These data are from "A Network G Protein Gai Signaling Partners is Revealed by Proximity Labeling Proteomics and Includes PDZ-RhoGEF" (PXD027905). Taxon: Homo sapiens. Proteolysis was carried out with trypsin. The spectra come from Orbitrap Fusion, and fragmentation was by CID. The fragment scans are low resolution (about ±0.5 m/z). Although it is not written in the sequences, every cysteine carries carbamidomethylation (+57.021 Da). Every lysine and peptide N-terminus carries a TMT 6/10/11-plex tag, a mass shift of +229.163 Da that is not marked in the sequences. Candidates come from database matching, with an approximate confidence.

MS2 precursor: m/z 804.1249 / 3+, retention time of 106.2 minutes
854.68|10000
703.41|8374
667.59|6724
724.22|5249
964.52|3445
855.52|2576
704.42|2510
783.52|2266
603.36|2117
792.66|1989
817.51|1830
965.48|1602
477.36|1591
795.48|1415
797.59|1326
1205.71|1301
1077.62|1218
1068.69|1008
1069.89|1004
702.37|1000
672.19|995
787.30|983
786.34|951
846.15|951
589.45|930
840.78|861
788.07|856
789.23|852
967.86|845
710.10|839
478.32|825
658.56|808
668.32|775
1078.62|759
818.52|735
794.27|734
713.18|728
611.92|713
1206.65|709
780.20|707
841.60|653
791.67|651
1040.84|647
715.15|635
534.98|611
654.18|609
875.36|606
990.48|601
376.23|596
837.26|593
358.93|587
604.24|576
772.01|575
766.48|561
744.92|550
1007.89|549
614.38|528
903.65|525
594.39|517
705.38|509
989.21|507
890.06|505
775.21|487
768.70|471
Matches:
1) RVENLNIHQIFNPETK	0.99
Modifications: only the fixed ones; Formula: C102[13C]8H178N28[15N]2O30; Calculated mass: 2409.3534 Da; Matched intensity: 63%; Bonds covered: 8 of 15; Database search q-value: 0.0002; From protein: Microtubule-actin cross-linking factor 1, isoforms 1/2/3/4/5 (MACF1, Q9UPN3); Residues: 2542-2557; Residues whose order the peaks leave open: R1-E3, N4-I7, H8-Q9, P13-E14
Peak labels: 376.23 = y1+, 477.36 = y2+, 534.98 = b7++, 589.45 = y3-NH3+, 603.36 = y8++ or b8++, 614.38 = b3+, 658.56 = b9-H2O++, 667.59 = b9++, 672.19 = y9++, 703.41 = y4+, 704.42 = y4+ iso1, 724.22 = b10++, 797.59 = b11++, 817.51 = y5+, 818.52 = y5+ iso1, 854.68 = b12++, 890.06 = y13-H2O++, 964.52 = y6+, 965.48 = y6+ iso1, 967.86 = b14++, 1068.69 = b7+, 1077.62 = y7+, 1078.62 = y7+ iso1, 1205.71 = y8+ or b8+